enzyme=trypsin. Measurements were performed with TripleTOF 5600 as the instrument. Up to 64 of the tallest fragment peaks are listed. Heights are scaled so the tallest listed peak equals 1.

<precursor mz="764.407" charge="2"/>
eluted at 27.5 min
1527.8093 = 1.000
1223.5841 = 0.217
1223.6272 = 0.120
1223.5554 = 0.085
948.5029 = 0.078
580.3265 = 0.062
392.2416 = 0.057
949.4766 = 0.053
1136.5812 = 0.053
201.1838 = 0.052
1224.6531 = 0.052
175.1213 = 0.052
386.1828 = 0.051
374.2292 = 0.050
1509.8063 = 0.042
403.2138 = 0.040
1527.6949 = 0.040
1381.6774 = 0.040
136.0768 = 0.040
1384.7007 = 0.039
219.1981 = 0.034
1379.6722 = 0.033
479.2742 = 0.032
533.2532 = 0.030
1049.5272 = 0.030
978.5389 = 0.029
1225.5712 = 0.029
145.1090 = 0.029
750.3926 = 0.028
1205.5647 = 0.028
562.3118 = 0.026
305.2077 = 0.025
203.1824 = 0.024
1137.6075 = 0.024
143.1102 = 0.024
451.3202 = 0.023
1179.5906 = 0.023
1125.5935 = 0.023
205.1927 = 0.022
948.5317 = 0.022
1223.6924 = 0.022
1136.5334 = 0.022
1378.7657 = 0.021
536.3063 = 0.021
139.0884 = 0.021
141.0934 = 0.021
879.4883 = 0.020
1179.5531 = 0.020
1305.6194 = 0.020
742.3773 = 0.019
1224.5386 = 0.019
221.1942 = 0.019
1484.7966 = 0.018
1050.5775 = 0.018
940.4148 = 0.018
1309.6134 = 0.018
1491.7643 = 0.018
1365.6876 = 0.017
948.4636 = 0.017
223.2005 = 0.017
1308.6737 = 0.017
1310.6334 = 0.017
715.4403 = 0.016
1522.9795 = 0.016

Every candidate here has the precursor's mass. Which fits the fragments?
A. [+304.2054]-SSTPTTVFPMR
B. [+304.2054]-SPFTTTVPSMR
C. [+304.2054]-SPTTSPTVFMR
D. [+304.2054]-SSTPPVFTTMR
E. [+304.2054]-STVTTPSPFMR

[+304.2054]-SSTPTTVFPMR, candidate A. Number of matched b and y ions: 12 for A, 3 for B, 4 for C, 7 for D and 4 for E.

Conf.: almost certain
Annotated peaks: 175.1213 y1, 386.1828 y3-NH3, 392.2416 b1, 403.2138 y3, 479.2742 b2, 533.2532 y4-NH3, 562.3118 b3-H2O, 580.3265 b3, 750.3926 y6, 879.4883 b6, 948.5029 y8, 978.5389 b7, 1049.5272 y9, 1125.5935 b8, 1136.5812 y10, 1527.8093 parent